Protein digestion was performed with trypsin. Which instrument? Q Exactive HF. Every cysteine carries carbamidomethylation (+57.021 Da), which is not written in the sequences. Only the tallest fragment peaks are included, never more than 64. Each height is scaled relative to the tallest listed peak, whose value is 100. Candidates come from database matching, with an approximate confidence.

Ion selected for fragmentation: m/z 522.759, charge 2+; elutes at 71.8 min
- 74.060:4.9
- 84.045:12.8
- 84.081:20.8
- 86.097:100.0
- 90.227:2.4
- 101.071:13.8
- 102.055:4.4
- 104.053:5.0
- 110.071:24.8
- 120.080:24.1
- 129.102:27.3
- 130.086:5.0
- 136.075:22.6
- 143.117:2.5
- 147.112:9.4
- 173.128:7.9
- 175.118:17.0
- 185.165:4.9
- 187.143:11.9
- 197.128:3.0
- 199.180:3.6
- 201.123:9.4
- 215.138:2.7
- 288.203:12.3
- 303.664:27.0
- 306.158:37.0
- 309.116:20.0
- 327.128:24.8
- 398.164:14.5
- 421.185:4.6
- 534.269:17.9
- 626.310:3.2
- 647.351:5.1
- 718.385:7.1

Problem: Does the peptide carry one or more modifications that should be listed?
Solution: Yes. Mods: cyclisation to pyroglutamate on the N-terminus.

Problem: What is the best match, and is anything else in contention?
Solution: (-17.03)-QSQAILDMR
Confidence: firm, 99%

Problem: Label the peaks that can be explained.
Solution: 84.05: a1, 86.10: imm. L/I, 101.07: imm. Q, 104.05: imm. M, 175.12: y1, 306.16: y2, 309.12: b3-H2O, 327.13: b3, 398.16: b4, 421.19: y3, 534.27: y4, 647.35: y5, 718.39: y6

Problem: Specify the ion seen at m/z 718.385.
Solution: The signal at m/z 718.385 corresponds to y6, namely the last 6 residues (AILDMR), charge 1+.

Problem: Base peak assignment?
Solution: The m/z 86.097 peak is imm. L/I, meaning the immonium ion of leucine or isoleucine.

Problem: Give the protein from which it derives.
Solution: DNA gyrase subunit A (gyrA, A0A0D6A8N6), residues 422 to 430.